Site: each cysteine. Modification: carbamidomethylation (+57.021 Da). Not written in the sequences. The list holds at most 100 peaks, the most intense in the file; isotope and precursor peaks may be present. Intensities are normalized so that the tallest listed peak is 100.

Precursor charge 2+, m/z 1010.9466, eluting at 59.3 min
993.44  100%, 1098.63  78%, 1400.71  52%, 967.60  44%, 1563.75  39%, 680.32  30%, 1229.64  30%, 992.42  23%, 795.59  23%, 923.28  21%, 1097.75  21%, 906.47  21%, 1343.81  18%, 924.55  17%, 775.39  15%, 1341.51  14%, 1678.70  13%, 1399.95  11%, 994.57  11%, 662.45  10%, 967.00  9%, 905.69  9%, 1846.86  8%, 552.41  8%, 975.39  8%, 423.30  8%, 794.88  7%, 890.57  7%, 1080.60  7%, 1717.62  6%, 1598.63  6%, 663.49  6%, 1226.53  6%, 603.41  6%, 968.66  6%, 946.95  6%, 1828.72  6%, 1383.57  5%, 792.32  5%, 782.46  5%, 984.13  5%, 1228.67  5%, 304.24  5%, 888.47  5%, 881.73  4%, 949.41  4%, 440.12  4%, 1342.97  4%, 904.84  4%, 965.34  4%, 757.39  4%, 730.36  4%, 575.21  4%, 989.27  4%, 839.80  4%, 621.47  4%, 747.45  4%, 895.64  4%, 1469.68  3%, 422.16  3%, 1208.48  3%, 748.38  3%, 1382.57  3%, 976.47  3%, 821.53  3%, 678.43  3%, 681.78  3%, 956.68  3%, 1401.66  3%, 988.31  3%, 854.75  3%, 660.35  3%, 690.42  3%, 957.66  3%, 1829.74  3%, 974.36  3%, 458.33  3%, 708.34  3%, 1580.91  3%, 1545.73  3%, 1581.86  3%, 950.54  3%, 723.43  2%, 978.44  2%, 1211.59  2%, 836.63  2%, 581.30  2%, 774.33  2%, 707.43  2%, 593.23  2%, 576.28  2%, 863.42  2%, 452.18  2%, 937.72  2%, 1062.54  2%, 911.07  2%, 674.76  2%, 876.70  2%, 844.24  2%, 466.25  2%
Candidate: AGITDYGNMSSEDQELER(+6)
P(correct): 99%
Mods: a heavy SILAC label on R18
Elemental formula: C75[13C]6H127N23O35S
Calculated monoisotopic mass: 2019.8787 Da
Precursor error: -0.0 ppm
Bond coverage: 11 of 17
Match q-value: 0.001
Source protein: Transcription elongation factor SPT6 (SPT6, P23615)
Location: 331-348
Species: Saccharomyces cerevisiae
Measured neutral mass: 2019.879 Da
Fragment matches: [(423.30, "y3"), (552.41, "y4"), (680.32, "y5"), (795.59, "y6"), (924.55, "y7"), (1098.63, "y9"), (1229.64, "y10"), (1343.81, "y11"), (1400.71, "y12"), (1563.75, "y13"), (782.46, "y13^2"), (1678.70, "y14"), (458.33, "b5"), (621.47, "b6"), (678.43, "b7"), (792.32, "b8"), (923.28, "b9"), (1097.75, "b11"), (1226.53, "b12"), (1341.51, "b13"), (1469.68, "b14"), (1598.63, "b15"), (662.45, "y5-H2O"), (1211.59, "y10-H2O"), (1545.73, "y13-H2O"), (603.41, "b6-H2O"), (660.35, "b7-H2O"), (774.33, "b8-H2O"), (775.39, "b8-NH3"), (992.42, "b10-H2O"), (1208.48, "b12-H2O"), (906.47, "b9-NH3 or y7-H2O"), (993.44, "b10-NH3 or y8-H2O"), (1401.66, "y12+i")]

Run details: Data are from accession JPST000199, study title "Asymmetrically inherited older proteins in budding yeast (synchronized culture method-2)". Sample source (organism): Saccharomyces cerevisiae. The study seeks yeast proteins whose older copies are preferentially retained by mother cells at division, which may contribute to replicative aging. Virgin G1 cells were grown through one synchronized cycle while newly synthesized proteins were labelled with stable-isotope amino acids; mother and daughter cells were then separated and their proteomes analysed in three datasets, each fractionated. The sample: run type: fraction series; material: daughter cells; time: one synchronized cell cycle from virgin G1 cells; fraction: 1. Digestion: trypsin. The data come from LTQ Orbitrap. Fragment masses are of low resolution, good to about 0.5 m/z.